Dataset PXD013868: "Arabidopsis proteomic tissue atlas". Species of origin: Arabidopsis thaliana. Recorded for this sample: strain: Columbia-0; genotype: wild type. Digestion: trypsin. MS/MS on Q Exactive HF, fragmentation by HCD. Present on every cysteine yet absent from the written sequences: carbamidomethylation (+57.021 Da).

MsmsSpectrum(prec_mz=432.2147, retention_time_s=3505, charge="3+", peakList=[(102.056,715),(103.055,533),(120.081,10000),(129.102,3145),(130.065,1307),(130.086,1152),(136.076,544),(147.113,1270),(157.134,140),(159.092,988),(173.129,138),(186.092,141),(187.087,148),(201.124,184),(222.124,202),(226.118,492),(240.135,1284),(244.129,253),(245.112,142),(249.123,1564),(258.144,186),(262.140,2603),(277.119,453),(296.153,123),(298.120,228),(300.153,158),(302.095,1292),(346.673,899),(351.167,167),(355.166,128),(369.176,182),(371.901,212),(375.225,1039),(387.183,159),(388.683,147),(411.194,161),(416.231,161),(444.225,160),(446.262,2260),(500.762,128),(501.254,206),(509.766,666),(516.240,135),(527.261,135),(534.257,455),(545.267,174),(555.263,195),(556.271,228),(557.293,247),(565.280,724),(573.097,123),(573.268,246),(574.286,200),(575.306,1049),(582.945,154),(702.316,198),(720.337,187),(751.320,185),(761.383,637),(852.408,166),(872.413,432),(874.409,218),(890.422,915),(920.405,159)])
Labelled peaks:
147.113 y1
262.140 y2
375.225 y3
446.262 y4
575.306 y5
761.383 y6
890.422 y7
509.766 y8^2
574.286 y9^2
277.119 b2
534.257 b4
720.337 b5
129.102 y1-H2O
130.086 y1-NH3
244.129 y2-H2O
245.112 y2-NH3
557.293 y5-H2O
872.413 y7-H2O
500.762 y8-H2O^2
501.254 y8-NH3^2
565.280 y9-H2O^2
249.123 a2
240.135 int EK-H2O
258.144 int EK
300.153 int ALD
444.225 int KEW
573.268 int EKEW
102.056 immonium E
120.081 immonium F
159.092 immonium W
Ranked matches:
1. FEKEWEALDK (prob. 0.99)
Modifications: none
Calculated monoisotopic mass: 1293.6241 Da
Backbone bonds with an ion: 9 of 9
Order taken from the database: none